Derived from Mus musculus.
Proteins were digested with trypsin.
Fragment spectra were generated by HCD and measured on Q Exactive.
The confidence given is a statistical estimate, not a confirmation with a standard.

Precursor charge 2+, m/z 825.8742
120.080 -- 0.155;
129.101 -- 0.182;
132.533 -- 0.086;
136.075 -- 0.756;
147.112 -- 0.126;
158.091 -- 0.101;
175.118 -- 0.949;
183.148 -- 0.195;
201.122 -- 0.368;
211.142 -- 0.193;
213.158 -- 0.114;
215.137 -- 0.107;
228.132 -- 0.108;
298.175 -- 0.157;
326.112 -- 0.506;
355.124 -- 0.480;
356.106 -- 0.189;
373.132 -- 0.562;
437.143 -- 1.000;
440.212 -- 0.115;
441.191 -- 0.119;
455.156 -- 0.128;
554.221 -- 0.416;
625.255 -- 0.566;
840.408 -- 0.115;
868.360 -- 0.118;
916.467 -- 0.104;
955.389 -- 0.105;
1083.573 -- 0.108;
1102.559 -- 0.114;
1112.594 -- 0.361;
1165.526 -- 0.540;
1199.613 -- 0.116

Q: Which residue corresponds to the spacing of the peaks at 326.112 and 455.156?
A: The separation is 129.044, consistent with glutamate (E) at residue mass 129.043.

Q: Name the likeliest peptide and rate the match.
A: QEDIPISGWAVEC(triox)R, 90%

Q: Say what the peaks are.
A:
ion	m/z
y3-H2O	437.143
y1	175.118
y5	625.255
b3	373.132
y10	1165.526
y2	326.112
b3-H2O	355.124
y4	554.221
internal IS	201.122
internal IP-CO	183.148
internal IP	211.142
b3-NH3	356.106
internal PIS	298.175
y3	455.156
y7	868.360
b8	840.408
y8	955.389
y1-NH3	158.091

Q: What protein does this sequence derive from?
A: Propionyl-CoA carboxylase alpha chain, mitochondrial (Pcca, Q91ZA3), residues 382 to 395.

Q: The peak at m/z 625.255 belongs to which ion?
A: m/z 625.255 is assigned as y5, that is, the last 5 residues (AVECR), charge 1+.